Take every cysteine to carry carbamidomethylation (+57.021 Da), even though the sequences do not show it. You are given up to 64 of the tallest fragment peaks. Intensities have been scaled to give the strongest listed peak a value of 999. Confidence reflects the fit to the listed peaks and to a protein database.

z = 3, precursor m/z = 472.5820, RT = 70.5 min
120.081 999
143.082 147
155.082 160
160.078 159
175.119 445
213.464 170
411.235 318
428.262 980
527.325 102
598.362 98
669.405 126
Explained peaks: 175.12 (y1), 428.26 (y4), 527.33 (y5), 598.36 (y6), 669.41 (y7), 411.24 (y4-NH3), 143.08 (internal-AA), 155.08 (internal-PG), 120.08 (imm. F)
Best hit: EAADAAFAAAVPGVR
Certainty: 90%
Mods: none
Chemical formula: C62H98N18O20
Error: +2.6 ppm
Bond coverage: 5 of 14
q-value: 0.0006
Precursor neutral mass: 1414.724 Da

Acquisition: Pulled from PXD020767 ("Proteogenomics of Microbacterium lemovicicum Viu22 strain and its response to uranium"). Sample: Microbacterium sp. LEw-1055. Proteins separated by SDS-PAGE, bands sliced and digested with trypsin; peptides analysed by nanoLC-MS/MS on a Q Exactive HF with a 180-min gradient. Sample conditions: strain: Viu22. Enzyme: trypsin. MS/MS acquired on Q Exactive HF.